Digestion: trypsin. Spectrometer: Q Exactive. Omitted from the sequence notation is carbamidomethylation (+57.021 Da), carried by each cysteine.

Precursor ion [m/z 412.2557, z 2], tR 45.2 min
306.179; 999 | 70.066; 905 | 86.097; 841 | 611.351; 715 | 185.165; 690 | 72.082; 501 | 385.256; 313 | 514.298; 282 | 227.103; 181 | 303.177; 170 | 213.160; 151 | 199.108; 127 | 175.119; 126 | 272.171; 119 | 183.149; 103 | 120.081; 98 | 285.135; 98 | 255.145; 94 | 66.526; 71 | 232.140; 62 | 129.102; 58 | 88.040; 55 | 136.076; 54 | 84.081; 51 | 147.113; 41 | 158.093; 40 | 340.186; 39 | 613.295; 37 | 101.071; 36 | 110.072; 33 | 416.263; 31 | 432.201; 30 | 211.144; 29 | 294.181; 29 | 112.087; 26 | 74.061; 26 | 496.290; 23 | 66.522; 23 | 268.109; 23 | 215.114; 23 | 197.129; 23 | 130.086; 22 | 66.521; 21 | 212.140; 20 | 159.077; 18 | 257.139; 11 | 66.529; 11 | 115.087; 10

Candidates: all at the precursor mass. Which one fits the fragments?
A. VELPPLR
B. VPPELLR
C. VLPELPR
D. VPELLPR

Pick C, VLPELPR.

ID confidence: very likely
Peak labels:
175.119  y(1)
272.171  y(2)
385.256  y(3)
514.298  y(4)
611.351  y(5)
306.179  y(5)^2
213.160  b(2)
158.093  y(1)-17
255.145  y(2)-17
496.290  y(4)-18
185.165  a(2)
183.149  internal-LP-28
199.108  internal-PE-28
211.144  internal-LP
227.103  internal-PE
340.186  internal-LPE
70.066  immonium P
72.082  immonium V
86.097  immonium L/I
112.087  immonium R-17